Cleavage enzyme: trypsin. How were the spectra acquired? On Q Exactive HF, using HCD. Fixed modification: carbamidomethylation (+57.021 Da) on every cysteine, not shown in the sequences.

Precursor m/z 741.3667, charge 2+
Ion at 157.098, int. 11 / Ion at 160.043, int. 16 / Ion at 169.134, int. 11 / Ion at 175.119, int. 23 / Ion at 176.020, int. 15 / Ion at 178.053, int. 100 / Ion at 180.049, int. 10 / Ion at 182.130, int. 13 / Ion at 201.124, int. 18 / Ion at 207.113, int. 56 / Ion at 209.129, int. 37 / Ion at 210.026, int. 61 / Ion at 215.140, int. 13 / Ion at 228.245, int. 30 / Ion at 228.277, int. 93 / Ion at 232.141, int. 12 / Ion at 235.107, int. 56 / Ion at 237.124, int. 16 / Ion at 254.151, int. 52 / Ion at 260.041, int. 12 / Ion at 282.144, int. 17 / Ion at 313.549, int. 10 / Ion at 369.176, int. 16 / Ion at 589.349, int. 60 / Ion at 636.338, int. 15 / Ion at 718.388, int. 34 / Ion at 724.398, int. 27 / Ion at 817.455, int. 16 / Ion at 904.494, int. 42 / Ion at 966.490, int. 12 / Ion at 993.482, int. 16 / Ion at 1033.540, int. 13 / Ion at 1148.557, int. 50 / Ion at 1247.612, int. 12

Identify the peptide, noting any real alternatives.
SFVDESVEPLFGR [almost certain]

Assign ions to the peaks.
175.119 = y_1, 232.141 = y_2, 589.349 = y_5, 718.388 = y_6, 817.455 = y_7, 904.494 = y_8, 1033.540 = y_9, 1148.557 = y_10, 1247.612 = y_11, 235.107 = b_2, 207.113 = a_2

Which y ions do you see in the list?
y1, y2, y5, y6, y7, y8, y9, y10 and y11.

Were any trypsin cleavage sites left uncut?
No, none.